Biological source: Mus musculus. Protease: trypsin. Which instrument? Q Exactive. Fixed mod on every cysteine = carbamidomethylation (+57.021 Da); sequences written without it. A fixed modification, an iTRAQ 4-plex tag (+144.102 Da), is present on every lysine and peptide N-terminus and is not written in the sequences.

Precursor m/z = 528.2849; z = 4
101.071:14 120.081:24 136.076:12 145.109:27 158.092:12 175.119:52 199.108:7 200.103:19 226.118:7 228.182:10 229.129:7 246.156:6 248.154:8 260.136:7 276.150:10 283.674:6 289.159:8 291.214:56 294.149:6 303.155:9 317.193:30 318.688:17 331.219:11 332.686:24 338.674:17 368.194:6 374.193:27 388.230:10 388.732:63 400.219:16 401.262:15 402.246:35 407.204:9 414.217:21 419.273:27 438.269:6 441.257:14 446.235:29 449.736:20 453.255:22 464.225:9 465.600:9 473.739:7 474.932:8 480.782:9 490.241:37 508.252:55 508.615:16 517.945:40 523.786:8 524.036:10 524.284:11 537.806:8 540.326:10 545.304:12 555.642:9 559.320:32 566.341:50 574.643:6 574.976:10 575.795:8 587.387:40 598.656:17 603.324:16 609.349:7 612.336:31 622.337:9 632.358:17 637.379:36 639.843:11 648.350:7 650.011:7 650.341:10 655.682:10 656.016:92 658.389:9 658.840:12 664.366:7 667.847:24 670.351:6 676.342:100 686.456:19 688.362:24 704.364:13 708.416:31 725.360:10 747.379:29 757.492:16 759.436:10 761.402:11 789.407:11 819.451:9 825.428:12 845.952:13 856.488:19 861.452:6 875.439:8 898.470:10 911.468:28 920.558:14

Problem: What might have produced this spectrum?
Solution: MLKDEMNKEIEAAR 0.90

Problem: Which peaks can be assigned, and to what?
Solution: cleaved tag (145.109) | y1-NH3 (158.092) | y1 (175.119) | y2-NH3 (229.129) | y2 (246.156) | a1 (248.154) | b1 (276.150) | y3 (317.193) | b3++ (331.219) | b4++ (388.732) | y4 (446.235) | b5++ (453.255) | b8+++ (474.932) | y7++ (480.782) | b9+++ (517.945) | parent-H2O++++ (523.786) | parent-NH3++++ (524.036) | parent-NH3++++ isotope (524.284) | y8++ (537.806) | b10+++ (555.642) | y5 (559.320) | y12+++ (574.643) | y12+++ isotope (574.976) | b7++ (575.795) | b11+++ (598.656) | y9++ (603.324) | y13+++ (612.336) | b12+++ (622.337) | y10-H2O++ (658.840) | y10++ (667.847) | y6-H2O (670.351) | y6 (688.362) | y11++ (725.360) | b4-NH3 (759.436) | y12++ (861.452)

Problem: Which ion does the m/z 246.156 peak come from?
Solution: At m/z 246.156 the ion is y2, which denotes the last 2 residues (AR), charge 1+.

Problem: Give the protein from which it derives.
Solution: Outer dense fiber protein 2 (Odf2, A3KGV1), residues 573 to 586.